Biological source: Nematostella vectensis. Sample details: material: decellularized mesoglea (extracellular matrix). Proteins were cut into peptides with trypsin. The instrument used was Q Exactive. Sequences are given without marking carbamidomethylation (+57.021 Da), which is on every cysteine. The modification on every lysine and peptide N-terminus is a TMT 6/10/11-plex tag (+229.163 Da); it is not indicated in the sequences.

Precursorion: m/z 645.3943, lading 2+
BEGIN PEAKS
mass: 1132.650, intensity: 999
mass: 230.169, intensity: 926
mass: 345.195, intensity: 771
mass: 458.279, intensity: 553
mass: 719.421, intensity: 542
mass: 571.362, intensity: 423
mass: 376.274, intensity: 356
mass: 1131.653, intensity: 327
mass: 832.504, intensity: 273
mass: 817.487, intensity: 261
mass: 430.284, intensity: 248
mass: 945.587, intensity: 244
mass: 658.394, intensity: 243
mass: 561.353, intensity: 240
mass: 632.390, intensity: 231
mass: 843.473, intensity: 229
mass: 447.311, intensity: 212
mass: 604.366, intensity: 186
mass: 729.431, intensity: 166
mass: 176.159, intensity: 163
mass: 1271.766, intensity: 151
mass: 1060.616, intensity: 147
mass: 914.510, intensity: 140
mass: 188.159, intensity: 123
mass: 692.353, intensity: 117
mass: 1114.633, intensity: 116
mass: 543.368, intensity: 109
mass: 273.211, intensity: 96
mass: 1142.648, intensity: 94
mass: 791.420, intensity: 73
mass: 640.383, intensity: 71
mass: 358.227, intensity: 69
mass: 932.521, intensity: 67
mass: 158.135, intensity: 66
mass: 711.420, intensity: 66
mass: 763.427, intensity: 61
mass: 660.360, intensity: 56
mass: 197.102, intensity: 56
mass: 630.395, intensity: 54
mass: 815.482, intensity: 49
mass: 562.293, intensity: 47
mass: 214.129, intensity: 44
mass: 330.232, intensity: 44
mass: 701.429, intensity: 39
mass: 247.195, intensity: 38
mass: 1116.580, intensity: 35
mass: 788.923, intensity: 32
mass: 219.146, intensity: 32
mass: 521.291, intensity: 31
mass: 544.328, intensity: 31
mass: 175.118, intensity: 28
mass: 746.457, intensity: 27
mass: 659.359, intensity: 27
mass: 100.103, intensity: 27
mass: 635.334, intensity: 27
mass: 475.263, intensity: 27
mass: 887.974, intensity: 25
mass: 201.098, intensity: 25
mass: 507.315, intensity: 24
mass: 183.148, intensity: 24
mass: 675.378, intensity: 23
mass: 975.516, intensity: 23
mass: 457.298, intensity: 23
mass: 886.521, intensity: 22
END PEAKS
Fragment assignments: 230.169: cleaved tag | 345.195: b1 | 376.274: y1 | 430.284: a2 | 447.311: y2 | 458.279: b2 | 543.368: a3 | 544.328: y3-NH3 | 561.353: y3 | 571.362: b3 | 630.395: a4 | 632.390: y4 | 640.383: b4-H2O | 658.394: b4 | 711.420: b5-H2O | 719.421: y5 | 729.431: b5 | 815.482: y6-NH3 | 832.504: y6 | 843.473: b6 | 914.510: b7 | 945.587: y7
Peptide: DLLSANAK (prob. 99%)
Mods: only the fixed ones; Monoisotopic mass: 1288.7756 Da; Precursor mass error: -1.2 ppm; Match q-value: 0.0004; Protein: Malate dehydrogenase, cytoplasmic (NEMVEDRAFT_v1g185681, A7S4V3); Observed mass: 1288.774 Da